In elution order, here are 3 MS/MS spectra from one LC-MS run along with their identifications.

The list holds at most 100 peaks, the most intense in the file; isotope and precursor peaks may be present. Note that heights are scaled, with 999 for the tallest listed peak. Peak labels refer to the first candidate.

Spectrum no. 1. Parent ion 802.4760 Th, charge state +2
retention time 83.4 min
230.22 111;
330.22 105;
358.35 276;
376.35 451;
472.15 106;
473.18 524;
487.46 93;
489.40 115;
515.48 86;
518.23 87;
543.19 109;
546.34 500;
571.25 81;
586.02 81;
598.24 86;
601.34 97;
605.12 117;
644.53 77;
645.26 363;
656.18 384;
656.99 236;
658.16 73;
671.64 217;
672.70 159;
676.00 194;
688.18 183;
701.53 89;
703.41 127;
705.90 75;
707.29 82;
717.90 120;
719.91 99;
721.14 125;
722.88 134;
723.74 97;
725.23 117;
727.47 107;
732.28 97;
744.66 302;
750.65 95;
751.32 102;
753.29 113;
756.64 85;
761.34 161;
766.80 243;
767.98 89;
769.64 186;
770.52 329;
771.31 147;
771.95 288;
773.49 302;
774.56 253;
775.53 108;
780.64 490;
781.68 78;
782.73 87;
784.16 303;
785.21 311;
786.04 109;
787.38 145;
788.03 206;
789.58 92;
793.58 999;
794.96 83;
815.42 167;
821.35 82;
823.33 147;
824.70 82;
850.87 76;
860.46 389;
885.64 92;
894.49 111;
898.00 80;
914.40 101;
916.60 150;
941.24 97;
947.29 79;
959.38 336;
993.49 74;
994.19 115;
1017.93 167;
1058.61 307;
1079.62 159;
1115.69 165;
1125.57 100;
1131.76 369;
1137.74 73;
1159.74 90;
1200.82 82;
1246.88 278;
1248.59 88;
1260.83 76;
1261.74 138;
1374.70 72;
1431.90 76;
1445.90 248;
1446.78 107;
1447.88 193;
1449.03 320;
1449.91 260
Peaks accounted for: a1 = 330.22, b1 or y1-H2O = 358.35, y1 = 376.35, b2 = 473.18, y2 = 489.40, y3 = 546.34, y4 = 645.26, y5 = 744.66, b5 = 789.58, precursor-H2O++ = 793.58, y6 = 815.42, b6 = 860.46, y7 = 916.60, b7 = 959.38, b8 = 1058.61, b9 = 1115.69, y9 = 1131.76, y10 = 1246.88
Peptide: (tmt)-QDNTTAVVGLK(tmt) [99%]

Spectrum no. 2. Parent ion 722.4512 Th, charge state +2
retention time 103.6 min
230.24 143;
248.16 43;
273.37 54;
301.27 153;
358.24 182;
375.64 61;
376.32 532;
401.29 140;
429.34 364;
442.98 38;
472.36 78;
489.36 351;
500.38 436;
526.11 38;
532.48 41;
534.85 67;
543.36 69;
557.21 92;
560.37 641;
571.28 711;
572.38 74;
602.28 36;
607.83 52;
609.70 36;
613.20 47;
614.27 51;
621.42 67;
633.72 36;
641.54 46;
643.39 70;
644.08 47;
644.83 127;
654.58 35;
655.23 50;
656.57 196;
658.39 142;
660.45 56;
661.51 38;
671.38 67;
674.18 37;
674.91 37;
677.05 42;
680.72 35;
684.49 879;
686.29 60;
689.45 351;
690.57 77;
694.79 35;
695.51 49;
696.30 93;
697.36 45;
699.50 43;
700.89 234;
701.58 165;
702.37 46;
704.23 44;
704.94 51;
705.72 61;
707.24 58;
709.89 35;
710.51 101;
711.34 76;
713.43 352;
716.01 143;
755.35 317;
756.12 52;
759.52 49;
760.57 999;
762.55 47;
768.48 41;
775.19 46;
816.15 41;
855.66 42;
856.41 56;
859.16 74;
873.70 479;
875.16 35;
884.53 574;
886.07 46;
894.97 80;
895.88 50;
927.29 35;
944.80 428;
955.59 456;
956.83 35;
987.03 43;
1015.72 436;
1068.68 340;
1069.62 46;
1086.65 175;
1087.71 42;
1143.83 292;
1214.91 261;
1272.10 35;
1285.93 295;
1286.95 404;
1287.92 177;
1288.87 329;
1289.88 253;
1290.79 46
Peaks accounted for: b1 = 301.27, b2 = 358.24, y1 = 376.32, a3 = 401.29, b3 = 429.34, y2 = 489.36, b4 = 500.38, y3 = 560.37, b5 = 571.28, b6 = 684.49, y4 = 689.45, y4 13C = 690.57, precursor-H2O++ = 713.43, y5 = 760.57, y6-H2O = 855.66, y6 = 873.70, b8 = 884.53, y7 = 944.80, b9 = 955.59, y8 = 1015.72, b10 = 1068.68, y9 = 1086.65, y9 13C = 1087.71, y10 = 1143.83
Peptide: (tmt)-AGAAAIAEALK(tmt) [99%]

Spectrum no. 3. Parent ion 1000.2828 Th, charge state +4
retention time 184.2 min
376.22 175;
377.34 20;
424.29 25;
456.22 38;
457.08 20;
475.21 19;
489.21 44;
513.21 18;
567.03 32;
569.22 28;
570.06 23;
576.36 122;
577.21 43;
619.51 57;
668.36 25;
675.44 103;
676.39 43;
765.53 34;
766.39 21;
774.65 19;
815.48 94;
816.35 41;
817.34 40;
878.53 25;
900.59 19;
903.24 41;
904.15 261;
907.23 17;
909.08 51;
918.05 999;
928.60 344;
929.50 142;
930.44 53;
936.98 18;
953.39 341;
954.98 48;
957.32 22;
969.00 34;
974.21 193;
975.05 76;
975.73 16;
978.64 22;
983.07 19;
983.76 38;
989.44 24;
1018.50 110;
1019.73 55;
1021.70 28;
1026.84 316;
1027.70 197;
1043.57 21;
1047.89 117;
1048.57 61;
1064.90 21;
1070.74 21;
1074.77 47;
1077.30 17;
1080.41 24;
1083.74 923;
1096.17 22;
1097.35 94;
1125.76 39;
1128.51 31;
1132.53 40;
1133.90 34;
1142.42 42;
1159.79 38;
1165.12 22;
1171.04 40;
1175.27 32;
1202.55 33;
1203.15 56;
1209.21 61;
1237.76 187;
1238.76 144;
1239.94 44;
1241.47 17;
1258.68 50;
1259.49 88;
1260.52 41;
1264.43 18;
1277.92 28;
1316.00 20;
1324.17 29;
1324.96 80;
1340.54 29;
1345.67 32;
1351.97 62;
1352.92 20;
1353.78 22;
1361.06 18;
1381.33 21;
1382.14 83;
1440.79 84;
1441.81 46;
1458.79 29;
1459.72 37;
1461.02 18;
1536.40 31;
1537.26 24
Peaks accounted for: y1 = 376.22, y1 13C = 377.34, y3 = 576.36, y3 13C = 577.21, y4 = 675.44, y4 13C = 676.39, b6 = 815.48, b6 13C = 816.35, b7 = 928.60, b7 13C = 929.50, b16++ = 953.39, y16++ = 974.21, y7 = 1018.50, b17++ = 1026.84, y17++ = 1047.89, y18++ = 1097.35, b10 = 1237.76, b10 13C = 1238.76, y22++ = 1324.17, y23++ = 1381.33
Peptide: (tmt)-GSTPDQIPLVNPEDIVFIPEDDSSANPFVVSLK(tmt) [90%]

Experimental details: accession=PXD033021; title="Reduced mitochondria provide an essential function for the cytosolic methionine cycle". The sample material stems from Paratrimastix pyriformis. Recorded for this sample: material: cells; tmt channels: differential centrifugation subcellular fractions (LOPIT). Proteolysis was carried out with trypsin. MS2 spectra: CID, acquired on Orbitrap Fusion. The fragment scans are low resolution (about ±0.5 m/z).